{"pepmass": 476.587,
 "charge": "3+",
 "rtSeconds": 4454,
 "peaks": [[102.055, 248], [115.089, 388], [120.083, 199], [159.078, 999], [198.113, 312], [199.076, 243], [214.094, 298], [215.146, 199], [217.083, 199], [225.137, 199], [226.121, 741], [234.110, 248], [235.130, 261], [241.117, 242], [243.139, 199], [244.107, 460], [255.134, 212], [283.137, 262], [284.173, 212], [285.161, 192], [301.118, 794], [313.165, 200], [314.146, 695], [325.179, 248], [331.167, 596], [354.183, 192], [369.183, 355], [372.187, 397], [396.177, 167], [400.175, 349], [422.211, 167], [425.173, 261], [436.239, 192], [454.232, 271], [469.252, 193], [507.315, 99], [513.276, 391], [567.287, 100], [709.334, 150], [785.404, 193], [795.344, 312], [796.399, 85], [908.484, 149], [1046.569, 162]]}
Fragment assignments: y2 +QS = 234.110 | y3 +P = 331.167 | b4 = 301.118 | b5 +V = 400.175 | b6 +L = 513.276 | y2-NH3 = 217.083 | a2 = 159.078 | internal AGGV = 285.161 | internal QPQ = 354.183 | imm E = 102.055
Sequences that fit:
  DAGGVLLEITQPQS 90%
PTMs: none
Formula: C61H102N16O23
Calculated mass: 1426.7304 Da
Intensity explained: 32%
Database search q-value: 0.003
Source protein: Lactoylglutathione lyase and related lyases (Cgl1217, Q8NR47)
Location: 138-151
Protein's organism: Corynebacterium glutamicum
Order taken from the database: D1-G4, L7-Q11, Q13-S14

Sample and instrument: The sample under study is from Corynebacterium glutamicum ATCC 13032. Recorded for this sample: strain: ATCC 13032; genotype: wild type; material: cells; medium: glucose minimal medium; time: late exponential phase; treatment: regular iron; dose: 36 µM iron. Digestion enzyme: trypsin. These spectra were measured on TripleTOF 6600.